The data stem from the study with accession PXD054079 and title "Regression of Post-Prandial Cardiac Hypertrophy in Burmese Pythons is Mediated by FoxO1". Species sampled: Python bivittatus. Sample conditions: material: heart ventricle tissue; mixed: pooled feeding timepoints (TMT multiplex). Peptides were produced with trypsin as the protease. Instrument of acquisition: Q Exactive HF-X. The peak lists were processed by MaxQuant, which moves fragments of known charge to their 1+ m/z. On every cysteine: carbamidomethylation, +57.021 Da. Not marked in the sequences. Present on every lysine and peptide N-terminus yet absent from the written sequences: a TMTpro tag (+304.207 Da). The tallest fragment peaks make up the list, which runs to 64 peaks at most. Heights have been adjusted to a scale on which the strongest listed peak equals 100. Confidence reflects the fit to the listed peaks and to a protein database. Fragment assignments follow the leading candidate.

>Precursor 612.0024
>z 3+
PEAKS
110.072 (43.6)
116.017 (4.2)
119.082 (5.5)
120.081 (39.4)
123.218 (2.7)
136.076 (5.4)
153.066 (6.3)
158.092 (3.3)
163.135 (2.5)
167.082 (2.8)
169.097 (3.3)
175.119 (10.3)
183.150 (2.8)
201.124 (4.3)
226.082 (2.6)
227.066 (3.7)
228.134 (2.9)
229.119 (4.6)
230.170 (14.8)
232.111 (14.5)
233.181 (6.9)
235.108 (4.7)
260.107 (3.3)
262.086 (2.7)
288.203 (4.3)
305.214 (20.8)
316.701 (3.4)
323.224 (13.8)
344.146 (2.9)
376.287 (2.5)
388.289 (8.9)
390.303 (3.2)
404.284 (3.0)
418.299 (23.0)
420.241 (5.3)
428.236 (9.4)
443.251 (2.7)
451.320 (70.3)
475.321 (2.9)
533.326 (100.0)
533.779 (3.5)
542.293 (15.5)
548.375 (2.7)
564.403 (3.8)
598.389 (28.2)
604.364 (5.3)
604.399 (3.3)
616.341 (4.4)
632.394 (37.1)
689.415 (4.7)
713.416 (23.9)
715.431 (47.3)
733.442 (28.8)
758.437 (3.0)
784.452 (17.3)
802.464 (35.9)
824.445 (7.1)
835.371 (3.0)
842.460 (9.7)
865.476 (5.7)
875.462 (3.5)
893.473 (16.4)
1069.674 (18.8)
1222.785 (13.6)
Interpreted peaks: 451.320 y1 +K; 598.389 y2 +F; 713.416 y3 +D; 842.460 y4 +E; 418.299 b1 +L; 533.326 b2 +D; 632.394 b3 +V; 733.442 b4 +T; 893.473 b5 +C; 824.445 y4-18; 715.431 b4-18; 875.462 b5-18; 390.303 a1; 604.399 a3; 865.476 a5; 201.124 internal VT; 229.119 internal VE; 232.111 internal CV-28; 260.107 internal CV; 262.086 internal TC; 344.146 internal VED; 120.081 imm(F); 305.214 tag ion
Proposed sequence: LDVTCVEDFK, probability 99%
Theoretical neutral mass: 1832.9839 Da
Error: +0.8 ppm
Intensity explained: 61%
Bond coverage: 9 of 9
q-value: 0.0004
Measured neutral mass: 1832.985 Da